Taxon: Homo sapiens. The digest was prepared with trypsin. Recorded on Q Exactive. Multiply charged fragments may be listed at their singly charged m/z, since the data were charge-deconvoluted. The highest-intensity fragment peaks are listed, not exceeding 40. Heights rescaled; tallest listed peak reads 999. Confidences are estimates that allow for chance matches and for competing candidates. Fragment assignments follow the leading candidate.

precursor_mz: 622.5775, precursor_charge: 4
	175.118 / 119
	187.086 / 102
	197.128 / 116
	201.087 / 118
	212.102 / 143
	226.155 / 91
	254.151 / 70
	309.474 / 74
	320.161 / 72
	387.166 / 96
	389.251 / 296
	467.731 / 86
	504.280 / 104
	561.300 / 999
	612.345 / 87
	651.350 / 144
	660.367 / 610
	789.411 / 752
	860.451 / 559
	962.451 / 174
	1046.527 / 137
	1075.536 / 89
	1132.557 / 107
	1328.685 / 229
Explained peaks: 175.12: y1; 197.13: PV internal; 201.09: AE internal; 254.15: GPV internal; 387.17: WAE internal; 389.25: y3; 504.28: y4; 561.30: y5; 660.37: y6; 789.41: y7; 860.45: y8; 962.45: b9; 1046.53: y9; 1075.54: b10; 1132.56: b11; 1328.69: b13
Possible sequences: {"GPEEEHLGILGPVIWAEVGDTIR": 0.99}
Mass error: +0.1 ppm | Matched intensity: 85% | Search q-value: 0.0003 | From protein: Ceruloplasmin (CP, P00450) | Species: Homo sapiens | Measured neutral mass: 2486.281 Da | Order not fixed by the main ion series: G1-I9, P12-V13, T21-I22